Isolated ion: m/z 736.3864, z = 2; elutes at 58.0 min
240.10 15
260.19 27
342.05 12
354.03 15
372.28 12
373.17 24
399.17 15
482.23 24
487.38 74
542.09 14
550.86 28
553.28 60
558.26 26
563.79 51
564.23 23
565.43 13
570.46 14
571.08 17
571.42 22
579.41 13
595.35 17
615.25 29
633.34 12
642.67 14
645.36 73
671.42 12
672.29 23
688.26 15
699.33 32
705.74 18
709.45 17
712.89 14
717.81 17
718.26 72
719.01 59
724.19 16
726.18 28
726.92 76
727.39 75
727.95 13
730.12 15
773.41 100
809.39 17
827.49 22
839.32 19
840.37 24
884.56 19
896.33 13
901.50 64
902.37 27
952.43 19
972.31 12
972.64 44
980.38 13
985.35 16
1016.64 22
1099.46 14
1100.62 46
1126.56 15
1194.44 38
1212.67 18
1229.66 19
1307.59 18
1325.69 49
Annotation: y2 +LK (260.19) | y3 +L (373.17) | y4 +N (487.38) | y5 +A (558.26) | y6 +S (645.36) | y7 +Q (773.41) | y8 +Q (901.50) | y9 +A (972.64) | y10 +Q (1100.62) | y10++ (550.86) | y11 +E (1229.66) | y11++ (615.25) | b3 +EIE (372.28) | b6 +QAQ (699.33) | b7 +Q (827.49) | b9 +SA (985.35) | b10 +N (1099.46) | b11 +L (1212.67) | b12 +L (1325.69) | b4-H2O (482.23) | b5-H2O (553.28) | b7-H2O (809.39) | b8-H2O (896.33) | b12-H2O (1307.59) | prec-H2O++ (726.92) | y8 isotope (902.37)
Rank 1: EIEQAQQSANLLK
Confidence: 99%
Alternative assignments: n/a
PTMs: none | Monoisotopic mass: 1470.7678 Da | Mass error: -6.5 ppm | Intensity explained: 53% | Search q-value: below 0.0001 | Protein: 5'-nucleotidase (AB1Y20_014542, A0AB34IDD7) | Position in protein: 417-429 | Organism: Prymnesium parvum | Stretches of unproven order: E1-I2

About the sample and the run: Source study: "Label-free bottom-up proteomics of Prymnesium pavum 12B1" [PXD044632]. The biological material was derived from Prymnesium parvum. The sample: strain: 12B1; material: lyophilized cell pellet; extract: tryptic peptides (urea/SDS lysate). Enzyme: trypsin. Acquisition: CID on Orbitrap Fusion. Low-resolution MS/MS; allow 0.5 m/z on fragment masses.